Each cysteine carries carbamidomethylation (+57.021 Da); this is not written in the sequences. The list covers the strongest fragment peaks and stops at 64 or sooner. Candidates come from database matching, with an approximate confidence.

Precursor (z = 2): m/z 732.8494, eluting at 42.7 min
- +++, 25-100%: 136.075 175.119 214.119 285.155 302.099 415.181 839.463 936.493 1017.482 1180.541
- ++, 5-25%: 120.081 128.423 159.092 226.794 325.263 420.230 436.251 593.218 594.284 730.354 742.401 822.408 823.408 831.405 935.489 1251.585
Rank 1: VNAYWTGYFTSR
Confidence: 0.99
Chemical formula: C69H93N17O19
Monoisotopic mass: 1463.6834 Da
Intensity explained: 43%
Source protein: Alpha-mannosidase (OLEA9_A030992, A0A8S0TS79)
Protein positions: 354-365
Organism: Olea europaea
Observed mass: 1463.684 Da
Assignments:
m/z 120.081: immonium F
m/z 136.075: immonium Y
m/z 159.092: immonium W
m/z 175.119: y1
m/z 214.119: b2
m/z 285.155: b3
m/z 730.354: y6
m/z 831.405: y7
m/z 1017.482: y8
m/z 1180.541: y9
m/z 1251.585: y10

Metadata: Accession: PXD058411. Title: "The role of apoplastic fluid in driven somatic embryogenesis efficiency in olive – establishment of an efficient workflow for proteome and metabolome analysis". The origin of the sample is Olea europaea subsp. europaea. Recorded for this sample: strain: cultivar Galega vulgar, embryogenic line; material: conditioned culture medium (secretome). Proteins were digested with trypsin. Acquired on Orbitrap Exploris 240.